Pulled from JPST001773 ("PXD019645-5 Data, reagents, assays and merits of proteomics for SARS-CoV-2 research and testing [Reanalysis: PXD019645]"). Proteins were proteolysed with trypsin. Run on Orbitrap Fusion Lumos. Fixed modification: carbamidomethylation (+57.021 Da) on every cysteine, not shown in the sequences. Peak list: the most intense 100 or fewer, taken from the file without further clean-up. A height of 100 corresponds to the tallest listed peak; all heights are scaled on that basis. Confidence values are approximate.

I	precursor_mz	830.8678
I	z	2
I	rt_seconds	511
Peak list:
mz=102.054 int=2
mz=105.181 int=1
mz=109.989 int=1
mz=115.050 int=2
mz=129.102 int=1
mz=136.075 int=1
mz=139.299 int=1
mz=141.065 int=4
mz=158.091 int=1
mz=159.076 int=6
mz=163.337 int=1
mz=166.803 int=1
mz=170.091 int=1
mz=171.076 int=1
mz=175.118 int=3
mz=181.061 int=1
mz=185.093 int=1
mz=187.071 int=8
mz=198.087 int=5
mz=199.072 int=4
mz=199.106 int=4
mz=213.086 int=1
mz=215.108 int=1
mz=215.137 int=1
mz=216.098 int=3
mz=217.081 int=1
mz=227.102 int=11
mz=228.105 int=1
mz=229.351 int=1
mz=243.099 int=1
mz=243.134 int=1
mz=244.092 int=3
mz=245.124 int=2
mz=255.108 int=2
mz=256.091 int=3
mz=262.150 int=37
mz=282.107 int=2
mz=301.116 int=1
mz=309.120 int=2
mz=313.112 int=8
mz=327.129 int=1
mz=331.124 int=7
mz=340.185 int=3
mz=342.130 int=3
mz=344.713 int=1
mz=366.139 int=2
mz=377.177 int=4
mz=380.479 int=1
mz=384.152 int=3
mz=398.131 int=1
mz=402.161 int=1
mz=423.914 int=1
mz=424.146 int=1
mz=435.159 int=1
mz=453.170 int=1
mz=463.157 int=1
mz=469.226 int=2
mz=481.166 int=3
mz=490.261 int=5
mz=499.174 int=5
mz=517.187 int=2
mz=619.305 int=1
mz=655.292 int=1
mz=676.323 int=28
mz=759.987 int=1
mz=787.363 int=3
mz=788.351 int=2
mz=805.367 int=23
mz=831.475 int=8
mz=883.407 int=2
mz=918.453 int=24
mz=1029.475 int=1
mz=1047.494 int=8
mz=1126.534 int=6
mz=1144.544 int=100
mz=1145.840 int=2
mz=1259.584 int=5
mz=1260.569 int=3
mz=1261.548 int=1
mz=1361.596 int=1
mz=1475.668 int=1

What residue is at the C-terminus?
Arginine [R].

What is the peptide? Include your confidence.
GEGGTDPELEGELDSR (confidence 99%)

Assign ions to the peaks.
1144.544 y(10) | 262.150 y(2) | 676.323 y(6) | 918.453 y(8) | 805.367 y(7) | 227.102 int(PE) | 187.071 b(2) | 1047.494 y(9) | 331.124 int(GGTD) | 1126.534 y(10)-H2O | 159.076 a(2) | 499.174 b(6)-H2O | 1259.584 y(11) | 490.261 y(4) | 199.072 int(TD-H2O) | 199.106 int(PE-CO) | 377.177 y(3) | 340.185 int(PEL) | 342.130 int(DPE) | 216.098 a(3) | 244.092 b(3) | 787.363 y(7)-H2O | 175.118 y(1) | 384.152 b(5)-H2O | 469.226 int(PELE) | 102.054 E immonium | 517.187 b(6) | 115.050 int(GG) | 245.124 y(2)-NH3 | 1029.475 y(9)-H2O | 619.305 y(5) | 217.081 int(TD) | 158.091 y(1)-NH3 | 213.086 int(DP) | 301.116 b(4) | 655.292 int(PELEGE) | 243.134 int(EL) | 402.161 b(5) | 228.105 int(PE) isotope | 185.093 int(DP-CO) | 215.137 int(EL-CO)

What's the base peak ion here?
m/z 1144.544 corresponds to y(10), i.e. the last 10 residues (PELEGELDSR), charge 1+.